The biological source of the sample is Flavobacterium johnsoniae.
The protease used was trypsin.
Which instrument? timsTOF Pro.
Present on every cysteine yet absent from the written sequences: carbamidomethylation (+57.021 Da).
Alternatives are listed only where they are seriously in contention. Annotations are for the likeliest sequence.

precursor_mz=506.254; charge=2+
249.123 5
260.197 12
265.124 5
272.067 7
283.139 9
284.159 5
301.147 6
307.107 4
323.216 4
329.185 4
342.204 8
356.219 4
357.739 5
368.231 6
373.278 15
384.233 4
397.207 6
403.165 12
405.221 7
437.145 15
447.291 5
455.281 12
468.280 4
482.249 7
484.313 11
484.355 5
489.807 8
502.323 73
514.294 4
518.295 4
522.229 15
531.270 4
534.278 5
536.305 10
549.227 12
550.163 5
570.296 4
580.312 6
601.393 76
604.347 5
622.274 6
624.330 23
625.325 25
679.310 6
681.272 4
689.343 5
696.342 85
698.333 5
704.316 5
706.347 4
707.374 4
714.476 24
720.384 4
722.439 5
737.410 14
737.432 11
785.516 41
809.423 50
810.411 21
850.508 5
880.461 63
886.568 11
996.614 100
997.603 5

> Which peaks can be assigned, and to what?
260.20 y_2 +LK
536.31 y_4 +EF
696.34 y_5 +C
809.42 y_6 +I
405.22 y_6(2+)
880.46 y_7 +A
518.30 y_4-18
679.31 y_5-17
403.17 int(ICE)

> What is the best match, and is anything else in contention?
MAICEFLK
Probability correct: 0.99
Close rivals: nothing close

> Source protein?
NusB antitermination factor (SAMN05444388_10659, A0A1M5PV24), residues 253 to 260 (not unique: other genes encoding it, 1).

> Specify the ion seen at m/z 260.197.
The peak at m/z 260.197 is the ion y_2, which here means the last 2 residues (LK), charge 1+.